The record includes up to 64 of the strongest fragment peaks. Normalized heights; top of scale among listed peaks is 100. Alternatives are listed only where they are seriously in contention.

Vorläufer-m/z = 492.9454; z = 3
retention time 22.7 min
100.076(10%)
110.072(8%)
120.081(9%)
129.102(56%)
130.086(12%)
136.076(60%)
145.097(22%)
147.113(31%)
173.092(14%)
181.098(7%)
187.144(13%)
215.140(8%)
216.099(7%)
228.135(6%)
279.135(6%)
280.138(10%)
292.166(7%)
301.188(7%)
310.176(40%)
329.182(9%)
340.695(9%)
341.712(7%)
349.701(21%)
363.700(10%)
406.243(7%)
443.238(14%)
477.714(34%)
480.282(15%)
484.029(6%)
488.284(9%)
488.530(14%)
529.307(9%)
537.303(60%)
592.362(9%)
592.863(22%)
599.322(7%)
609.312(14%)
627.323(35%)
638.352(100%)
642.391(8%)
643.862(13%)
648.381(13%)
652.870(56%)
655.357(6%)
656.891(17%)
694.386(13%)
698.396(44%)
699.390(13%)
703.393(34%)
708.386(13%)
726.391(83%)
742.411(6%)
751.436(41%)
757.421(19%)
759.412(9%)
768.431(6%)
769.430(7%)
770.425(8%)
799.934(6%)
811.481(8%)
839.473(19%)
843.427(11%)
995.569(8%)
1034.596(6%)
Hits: {"ATNRPSVLTGGLYK": "very strong"}
Modifications: none
Bonds covered: 10 of 13
From protein: ABC-type transporter, periplasmic subunit (Celly_0154, F0RGG4)
Position in protein: 239-252
Interpreted peaks:
- 129.102: y1-H2O+
- 130.086: y1-NH3+
- 136.076: Y immonium
- 145.097: a2+
- 147.113: y1+
- 173.092: b2+
- 187.144: internal LT-CO
- 215.140: internal LT
- 216.099: internal TN
- 228.135: internal GGL
- 292.166: y2-H2O+
- 310.176: y2+
- 329.182: internal LTGG
- 363.700: b7++
- 443.238: b4+
- 480.282: y4+
- 537.303: y5+
- 609.312: b6-H2O+
- 627.323: b6+
- 638.352: y6+
- 643.862: y12-H2O++
- 652.870: y12++
- 694.386: y13-H2O++
- 698.396: a7+
- 703.393: y13++
- 708.386: b7-H2O+
- 726.391: b7+
- 751.436: y7+
- 811.481: a8+
- 839.473: b8+
- 1034.596: y10+

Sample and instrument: The study's record names Cellulophaga lytica and Pseudosulfitobacter pseudonitzschiae. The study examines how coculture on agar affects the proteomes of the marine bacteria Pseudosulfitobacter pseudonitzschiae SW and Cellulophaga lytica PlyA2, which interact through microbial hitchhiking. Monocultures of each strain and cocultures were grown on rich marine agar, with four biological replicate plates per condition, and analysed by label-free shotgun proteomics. Experimental condition: material: cells from agar colonies; medium: RMAR agar (1.2% agar). The protease here was trypsin. Acquired on Orbitrap Exploris 480 with HCD.